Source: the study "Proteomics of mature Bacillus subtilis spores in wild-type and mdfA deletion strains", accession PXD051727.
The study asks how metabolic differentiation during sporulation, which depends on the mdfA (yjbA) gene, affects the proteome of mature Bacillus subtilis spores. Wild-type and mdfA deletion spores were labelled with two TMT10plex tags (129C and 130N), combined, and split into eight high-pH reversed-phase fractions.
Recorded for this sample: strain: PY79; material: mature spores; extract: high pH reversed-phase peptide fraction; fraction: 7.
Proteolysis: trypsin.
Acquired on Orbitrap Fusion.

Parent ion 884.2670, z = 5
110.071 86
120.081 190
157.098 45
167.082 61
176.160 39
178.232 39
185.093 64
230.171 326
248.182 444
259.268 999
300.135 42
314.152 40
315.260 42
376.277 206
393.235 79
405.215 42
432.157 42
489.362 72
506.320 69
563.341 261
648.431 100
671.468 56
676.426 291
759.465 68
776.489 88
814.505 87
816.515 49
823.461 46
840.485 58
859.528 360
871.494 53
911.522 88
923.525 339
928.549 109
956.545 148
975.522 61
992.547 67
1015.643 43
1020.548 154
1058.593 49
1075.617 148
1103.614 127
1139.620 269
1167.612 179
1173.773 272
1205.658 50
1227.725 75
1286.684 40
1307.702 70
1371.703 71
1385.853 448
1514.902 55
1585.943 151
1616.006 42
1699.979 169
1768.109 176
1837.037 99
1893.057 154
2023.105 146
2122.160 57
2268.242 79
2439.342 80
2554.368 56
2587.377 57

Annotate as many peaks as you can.
376.277: y1, 489.362: y2, 816.515: y5, 1173.773: y6, 1385.853: y8, 1514.902: y9, 1585.943: y10, 1699.979: y11, 1837.037: y12, 2023.105: y14, 2122.160: y15, 2439.342: y18, 393.235: b1, 506.320: b2, 563.341: b3, 676.426: b4, 823.461: b5, 759.465: b5-CH4SO, 648.431: a4, 110.071: immonium H, 120.081: immonium F, 230.171: intact tag

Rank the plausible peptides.
1) (tmt)-YIGIM(ox)MNFFGVPSFEGIFVEGHNAEPDK(tmt)AQQIK(tmt), 0.95

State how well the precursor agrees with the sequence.
m/z calculated: 884.2652. Resulting error: +2.1 ppm.

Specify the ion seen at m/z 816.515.
m/z: 816.515 | Ion: y5 | Description: the last 5 residues (AQQIK), charge 1+

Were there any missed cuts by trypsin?
Count: 1. Location: after K28.

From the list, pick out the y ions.
y1, y2, y5, y6, y8, y9, y10, y11, y12, y14, y15 and y18.